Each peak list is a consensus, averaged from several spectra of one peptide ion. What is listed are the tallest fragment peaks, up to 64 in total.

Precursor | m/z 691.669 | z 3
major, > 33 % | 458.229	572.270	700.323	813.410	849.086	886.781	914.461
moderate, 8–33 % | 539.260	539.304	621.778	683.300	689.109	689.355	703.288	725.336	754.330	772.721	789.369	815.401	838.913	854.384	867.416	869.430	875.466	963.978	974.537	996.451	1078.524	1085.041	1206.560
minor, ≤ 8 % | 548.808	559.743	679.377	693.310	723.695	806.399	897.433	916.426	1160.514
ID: AAN[Deamidated]GLYYLEYTLQNPGER
Posterior probability: 90%
Matched intensity: 49%; Bonds covered: 8 of 17; Stretches of unproven order: A1-Y7, P15-R18
What each peak is: 458.229 -> y4; 539.260 -> y9²⁺; 572.270 -> y5; 683.300 -> y6-NH3; 700.323 -> y6; 754.330 -> b7; 813.410 -> y7; 867.416 -> b8; 897.433 -> y8-NH3; 914.461 -> y8; 996.451 -> b9; 1206.560 -> y10

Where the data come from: The sample analysed here came from Zea mays. Fragmentation was carried out by CID.